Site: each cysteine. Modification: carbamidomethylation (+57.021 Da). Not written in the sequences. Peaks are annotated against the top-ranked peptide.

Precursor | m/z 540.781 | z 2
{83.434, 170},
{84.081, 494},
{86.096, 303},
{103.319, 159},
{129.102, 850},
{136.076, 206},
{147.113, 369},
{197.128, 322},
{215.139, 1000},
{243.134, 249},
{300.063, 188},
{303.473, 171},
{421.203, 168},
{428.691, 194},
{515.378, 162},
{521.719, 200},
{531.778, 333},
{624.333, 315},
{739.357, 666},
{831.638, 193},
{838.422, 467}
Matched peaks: y1 +K = 147.113 | y5 = 624.333 | y6 +D = 739.357 | y7 +V = 838.422 | b2 +EI = 243.134 | y1-H2O = 129.102 | y3-H2O = 421.203 | a2 = 215.139 | parent-H2O++ = 531.778 | imm(K-NH3) = 84.081 | imm(L/I) = 86.096 | imm(Y) = 136.076
Candidate: EIVDGKEYK [confident]
Formula: C48H77N11O17
Calculated mass: 1079.5499 Da
Intensity explained: 76%
Backbone bonds with an ion: 4 of 8
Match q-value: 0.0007
Protein match: Thioredoxin reductase (BATR1942_15300, A0ABM5M1P7)

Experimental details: Material from Bacillus atrophaeus ATCC 9372 was analysed. Digestion: trypsin. The spectra were recorded on Q Exactive HF.